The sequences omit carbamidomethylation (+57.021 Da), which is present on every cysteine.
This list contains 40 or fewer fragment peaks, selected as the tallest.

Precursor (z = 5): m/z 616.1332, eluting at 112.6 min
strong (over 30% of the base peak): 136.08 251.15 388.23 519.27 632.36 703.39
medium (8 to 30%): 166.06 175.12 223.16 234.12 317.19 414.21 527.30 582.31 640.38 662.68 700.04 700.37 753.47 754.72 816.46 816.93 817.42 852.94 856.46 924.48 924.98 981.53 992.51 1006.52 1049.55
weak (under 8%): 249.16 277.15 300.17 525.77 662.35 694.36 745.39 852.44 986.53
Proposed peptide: LHYLLLHTDGPLASSWRHYIAIMAAAR
Confidence: 99%
Also possible: none in contention
Chemical formula: C142H218N40O35S; Monoisotopic mass: 3075.6229 Da; Error: +2.2 ppm; Backbone bonds with an ion: 15 of 26; Neutral mass: 3075.630 Da
Ion assignments: 136.08 Imm-Y, 175.12 y1, 223.16 a2, 249.16 internal YL-CO, 251.15 b2, 277.15 internal YL, 300.17 y3-NH3, 317.19 y3, 388.23 y4, 414.21 b3, 519.27 y5, 527.30 b4, 582.31 b10^2, 632.36 y6, 640.38 b5, 700.04 b18^3, 700.37 b18^3+i, 703.39 y7, 753.47 b6, 816.93 y14^2, 817.42 y14^2+i, 852.44 y15^2, 852.94 y15^2+i, 1049.55 b18^2

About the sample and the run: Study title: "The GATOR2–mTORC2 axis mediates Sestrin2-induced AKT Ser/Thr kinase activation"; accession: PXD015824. The material is from Homo sapiens. Experimental condition: strain: HepG2; material: cell lysate; extract: anti-Flag pull-down; time: 24 h after adenovirus. The digesting enzyme was trypsin. Note that the data were acquired on Orbitrap Fusion with HCD fragmentation.